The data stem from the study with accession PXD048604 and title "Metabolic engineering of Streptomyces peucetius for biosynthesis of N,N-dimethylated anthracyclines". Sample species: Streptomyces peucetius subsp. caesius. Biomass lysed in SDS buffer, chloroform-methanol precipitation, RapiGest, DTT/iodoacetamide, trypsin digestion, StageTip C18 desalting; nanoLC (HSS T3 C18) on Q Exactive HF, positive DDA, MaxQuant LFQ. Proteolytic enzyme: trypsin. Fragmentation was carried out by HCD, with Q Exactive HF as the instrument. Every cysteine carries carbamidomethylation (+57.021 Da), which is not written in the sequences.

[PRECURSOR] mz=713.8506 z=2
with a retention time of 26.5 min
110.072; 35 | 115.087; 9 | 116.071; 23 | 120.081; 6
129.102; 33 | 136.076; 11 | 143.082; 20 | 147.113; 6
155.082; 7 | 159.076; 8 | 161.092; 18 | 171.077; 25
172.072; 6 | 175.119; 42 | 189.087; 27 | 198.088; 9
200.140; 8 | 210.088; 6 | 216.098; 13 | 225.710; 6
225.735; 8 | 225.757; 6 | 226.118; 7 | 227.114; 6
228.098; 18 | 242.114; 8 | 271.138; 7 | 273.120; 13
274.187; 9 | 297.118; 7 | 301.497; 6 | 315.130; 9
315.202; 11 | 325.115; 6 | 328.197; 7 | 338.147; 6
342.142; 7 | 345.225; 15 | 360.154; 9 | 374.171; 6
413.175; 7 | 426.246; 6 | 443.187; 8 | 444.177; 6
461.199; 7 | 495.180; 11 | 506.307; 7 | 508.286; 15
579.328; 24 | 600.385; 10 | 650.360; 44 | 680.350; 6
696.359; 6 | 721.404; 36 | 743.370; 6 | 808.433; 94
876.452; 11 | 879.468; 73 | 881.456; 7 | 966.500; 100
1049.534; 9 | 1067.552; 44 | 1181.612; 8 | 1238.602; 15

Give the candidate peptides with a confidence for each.
- STGNTSASAAAYAVR (prob. 0.99)

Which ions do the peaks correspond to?
115.09 [int(AA-CO)], 136.08 [immonium Y], 143.08 [int(AA)], 159.08 [int(TG)], 161.09 [a2], 171.08 [b2-H2O], 172.07 [int(GN)], 175.12 [y1], 189.09 [b2], 198.09 [int(NT-H2O)], 216.10 [int(NT)], 228.10 [b3-H2O], 273.12 [int(TGN)], 274.19 [y2], 328.20 [y3-NH3], 342.14 [b4-H2O], 345.23 [y3], 360.15 [b4], 443.19 [b5-H2O], 444.18 [b5-NH3], 461.20 [b5], 508.29 [y4], 579.33 [y5], 650.36 [y6], 721.40 [y7], 808.43 [y8], 879.47 [y9], 966.50 [y10], 1049.53 [y11-H2O], 1067.55 [y11], 1238.60 [y13]